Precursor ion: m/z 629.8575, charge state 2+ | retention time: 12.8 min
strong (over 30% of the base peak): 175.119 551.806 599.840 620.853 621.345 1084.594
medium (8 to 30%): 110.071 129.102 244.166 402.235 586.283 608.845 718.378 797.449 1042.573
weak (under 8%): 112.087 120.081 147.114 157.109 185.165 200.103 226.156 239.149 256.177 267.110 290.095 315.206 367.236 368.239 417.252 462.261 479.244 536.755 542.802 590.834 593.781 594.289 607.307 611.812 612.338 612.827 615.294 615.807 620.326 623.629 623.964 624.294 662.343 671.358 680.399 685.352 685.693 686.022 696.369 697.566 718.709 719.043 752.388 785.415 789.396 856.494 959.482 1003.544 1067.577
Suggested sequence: VREVIAEMRR
Reliability: leaning
Other candidates: none
Precursor neutral mass: 1257.700 Da
Fragment annotation: 621.35 is parent-17^2, 175.12 is y1, 620.85 is parent-18^2, 1084.59 is b9, 797.45 is b7, 542.80 is b9^2, 462.26 is y3, 856.49 is y7-18, 239.15 is b2-17, 1003.54 is y8, 112.09 is imm. R-17, 157.11 is y1-18, 256.18 is b2, 1067.58 is b9-17, 662.34 is y5

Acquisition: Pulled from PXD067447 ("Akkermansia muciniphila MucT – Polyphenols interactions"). The material is from Akkermansia muciniphila ATCC BAA-835. Sample conditions: strain: MucT (ATCC BAA-835); material: cells; medium: basal medium; treatment: vehicle control; time: 12 h. Digestion protease: trypsin. Peptides were fragmented with HCD and the spectra were recorded on Orbitrap Exploris 480.